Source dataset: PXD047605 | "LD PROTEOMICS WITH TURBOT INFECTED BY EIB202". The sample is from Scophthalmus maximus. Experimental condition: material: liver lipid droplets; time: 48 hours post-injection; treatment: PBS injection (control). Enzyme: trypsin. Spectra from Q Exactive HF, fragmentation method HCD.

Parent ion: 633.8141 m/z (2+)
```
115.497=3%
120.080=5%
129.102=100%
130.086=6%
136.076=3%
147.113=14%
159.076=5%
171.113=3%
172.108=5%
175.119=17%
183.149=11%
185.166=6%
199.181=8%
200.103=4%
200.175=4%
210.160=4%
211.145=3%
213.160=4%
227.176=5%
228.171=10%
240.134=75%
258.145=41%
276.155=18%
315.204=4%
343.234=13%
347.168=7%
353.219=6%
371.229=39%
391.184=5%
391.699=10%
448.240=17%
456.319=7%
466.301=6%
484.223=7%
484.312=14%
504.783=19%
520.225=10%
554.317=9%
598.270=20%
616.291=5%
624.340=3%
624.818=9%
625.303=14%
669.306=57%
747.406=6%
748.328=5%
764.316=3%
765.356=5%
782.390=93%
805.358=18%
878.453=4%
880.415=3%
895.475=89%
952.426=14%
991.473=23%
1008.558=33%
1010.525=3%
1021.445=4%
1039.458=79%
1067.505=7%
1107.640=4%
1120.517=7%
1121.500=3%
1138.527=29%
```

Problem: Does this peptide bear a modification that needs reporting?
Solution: Modifications to report: none.

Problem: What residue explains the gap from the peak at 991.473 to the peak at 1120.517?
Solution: Gap: 129.044 | Match: glutamate (E) | Residue mass: 129.043

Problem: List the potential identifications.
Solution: KVSFGLDEDEK - 99%

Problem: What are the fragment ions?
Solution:
- 120.080: imm(F)
- 129.102: y1-H2O
- 130.086: y1-NH3
- 147.113: y1
- 200.175: a2
- 210.160: b2-H2O
- 211.145: b2-NH3
- 228.171: b2
- 258.145: y2-H2O
- 276.155: y2
- 315.204: b3
- 391.184: y3
- 520.225: y4
- 625.303: precursor-NH3^2
- 747.406: b7
- 805.358: y7
- 952.426: y8
- 991.473: b9
- 1021.445: y9-H2O
- 1039.458: y9
- 1120.517: b10
- 1121.500: y10-NH3
- 1138.527: y10
Likely also present: GTVIIIANHGDR/2 at m/z 633.35, with b2 159.076, y1 175.119, y3 347.168, b4 371.229, b5 484.312, y5 598.270, y6 669.306, y7 782.390, y8 895.475, y9 1008.558